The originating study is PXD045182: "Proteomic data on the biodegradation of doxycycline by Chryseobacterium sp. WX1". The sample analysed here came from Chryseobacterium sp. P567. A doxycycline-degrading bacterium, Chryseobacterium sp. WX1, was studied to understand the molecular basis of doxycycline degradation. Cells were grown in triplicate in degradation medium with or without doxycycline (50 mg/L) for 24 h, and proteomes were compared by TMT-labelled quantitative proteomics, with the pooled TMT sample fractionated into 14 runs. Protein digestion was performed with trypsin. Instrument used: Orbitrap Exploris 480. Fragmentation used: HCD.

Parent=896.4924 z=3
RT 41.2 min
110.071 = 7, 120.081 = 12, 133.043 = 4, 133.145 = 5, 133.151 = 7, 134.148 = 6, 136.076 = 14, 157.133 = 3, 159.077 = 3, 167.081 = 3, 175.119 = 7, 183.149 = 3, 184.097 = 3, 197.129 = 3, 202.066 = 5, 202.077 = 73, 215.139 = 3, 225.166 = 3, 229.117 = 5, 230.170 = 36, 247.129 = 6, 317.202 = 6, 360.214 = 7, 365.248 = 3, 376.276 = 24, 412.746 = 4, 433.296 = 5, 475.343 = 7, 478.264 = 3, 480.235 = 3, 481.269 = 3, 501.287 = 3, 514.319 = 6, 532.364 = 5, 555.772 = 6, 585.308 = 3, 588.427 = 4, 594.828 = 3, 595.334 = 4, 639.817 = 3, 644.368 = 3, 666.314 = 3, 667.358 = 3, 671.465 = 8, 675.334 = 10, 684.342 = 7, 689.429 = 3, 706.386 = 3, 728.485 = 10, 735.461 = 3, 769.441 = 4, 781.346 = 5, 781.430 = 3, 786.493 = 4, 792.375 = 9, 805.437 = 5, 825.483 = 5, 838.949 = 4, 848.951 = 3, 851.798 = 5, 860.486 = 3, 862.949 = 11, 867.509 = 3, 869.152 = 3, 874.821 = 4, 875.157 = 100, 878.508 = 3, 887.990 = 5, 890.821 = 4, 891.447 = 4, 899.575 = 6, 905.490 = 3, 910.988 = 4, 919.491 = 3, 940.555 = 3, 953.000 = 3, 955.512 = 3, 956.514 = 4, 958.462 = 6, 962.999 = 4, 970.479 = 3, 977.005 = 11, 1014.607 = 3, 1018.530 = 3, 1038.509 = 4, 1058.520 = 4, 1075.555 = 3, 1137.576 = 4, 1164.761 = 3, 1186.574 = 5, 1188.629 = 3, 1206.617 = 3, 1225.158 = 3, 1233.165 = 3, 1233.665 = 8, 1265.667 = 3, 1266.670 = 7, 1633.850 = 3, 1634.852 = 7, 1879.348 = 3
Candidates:
#1 [+229.1629]-STMQDVFVK[+229.1629]DDIDM[+15.9949]LVK[+229.1629] (almost certain, 99%)
PTMs: a TMT 6/10/11-plex tag on the N-terminus, a TMT 6/10/11-plex tag on K9, oxidation on M14 and a TMT 6/10/11-plex tag on K17
Elemental formula: C110[13C]12H202N23[15N]3O36S2
Cleavages seen: 12 of 16
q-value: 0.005
From protein: YceI family protein (EU348_16200, A0A411DQK2)
Observed mass: 2686.455 Da
Peak assignments: prec-CH4SO³⁺ 875.157, whole tag 230.170, y(1) 376.276, imm F 120.081, b(13)²⁺ 977.005, b(11)²⁺ 862.949, b(5) 792.375, y(4)-CH4SO 671.465, y(2) 475.343, y(6)-CH4SO 899.575, b(1) 317.202, b(10)²⁺ 805.437, y(10)²⁺ 825.483, b(8) 1137.576, b(6) 891.447, b(7) 1038.509, b(12)-NH3²⁺ 910.988, prec-NH3³⁺ 890.821, y(5)-CH4SO 786.493, y(3) 588.427, y(7)-CH4SO 1014.607, b(12)²⁺ 919.491, y(4) 735.461